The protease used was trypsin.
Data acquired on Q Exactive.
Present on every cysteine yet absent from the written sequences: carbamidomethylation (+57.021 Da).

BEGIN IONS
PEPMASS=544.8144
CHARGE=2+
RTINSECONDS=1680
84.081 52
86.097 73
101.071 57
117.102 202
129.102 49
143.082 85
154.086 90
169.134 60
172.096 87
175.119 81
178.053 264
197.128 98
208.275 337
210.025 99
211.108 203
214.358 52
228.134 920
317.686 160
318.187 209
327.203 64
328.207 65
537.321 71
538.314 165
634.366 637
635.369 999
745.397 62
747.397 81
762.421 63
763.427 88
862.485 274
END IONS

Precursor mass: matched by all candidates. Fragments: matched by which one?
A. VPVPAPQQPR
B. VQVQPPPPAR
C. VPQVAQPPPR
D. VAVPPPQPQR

Choose B, VQVQPPPPAR.

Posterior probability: 0.99
Annotated peaks: immonium Q at 101.07, y1 at 175.12, b2-NH3 at 211.11, b2 at 228.13, y6^2+ at 317.69, b3 at 327.20, y5 at 537.32, y6 at 634.37, y7-NH3 at 745.40, y7 at 762.42